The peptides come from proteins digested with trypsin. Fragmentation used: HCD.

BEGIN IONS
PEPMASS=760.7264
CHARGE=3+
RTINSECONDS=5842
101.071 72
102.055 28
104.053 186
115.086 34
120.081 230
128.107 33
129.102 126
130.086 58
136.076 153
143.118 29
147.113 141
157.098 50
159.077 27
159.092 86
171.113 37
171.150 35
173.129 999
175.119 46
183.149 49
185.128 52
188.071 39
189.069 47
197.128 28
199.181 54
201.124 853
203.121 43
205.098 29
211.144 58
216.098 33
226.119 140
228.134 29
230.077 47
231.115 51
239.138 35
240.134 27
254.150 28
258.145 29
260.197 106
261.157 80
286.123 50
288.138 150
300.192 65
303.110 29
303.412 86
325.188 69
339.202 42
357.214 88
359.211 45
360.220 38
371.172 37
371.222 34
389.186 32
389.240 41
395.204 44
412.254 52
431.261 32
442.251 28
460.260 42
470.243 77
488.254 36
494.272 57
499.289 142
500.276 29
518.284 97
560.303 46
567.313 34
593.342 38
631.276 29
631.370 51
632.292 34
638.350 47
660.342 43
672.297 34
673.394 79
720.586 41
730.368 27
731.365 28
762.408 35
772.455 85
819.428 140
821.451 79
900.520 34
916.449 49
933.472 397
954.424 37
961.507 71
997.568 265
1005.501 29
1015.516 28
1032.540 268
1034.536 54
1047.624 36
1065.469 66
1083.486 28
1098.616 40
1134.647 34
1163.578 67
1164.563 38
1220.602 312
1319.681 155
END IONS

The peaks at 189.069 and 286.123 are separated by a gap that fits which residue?
Observed 97.054, residue mass 97.053, matched to proline (P).

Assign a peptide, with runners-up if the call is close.
MGPLSADYFTVTPQVLEAVGGK
Match confidence: firm, 99%
Other possibilities: none close

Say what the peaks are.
{"101.071": "imm(Q)", "102.055": "imm(E)", "104.053": "imm(M)", "120.081": "imm(F)", "129.102": "y1-H2O", "130.086": "y1-NH3", "136.076": "imm(Y)", "147.113": "y1", "189.069": "b2", "228.134": "internal AVG", "261.157": "y3", "286.123": "b3", "325.188": "internal PQV", "360.220": "y4", "431.261": "y5", "442.251": "y9-NH3(2+)", "499.289": "y10(2+)", "560.303": "y6", "567.313": "internal PQVLE", "638.350": "internal PQVLEA", "672.297": "b7", "673.394": "y7", "772.455": "y8", "900.520": "y9", "997.568": "y10", "1065.469": "b10-H2O", "1083.486": "b10", "1098.616": "y11"}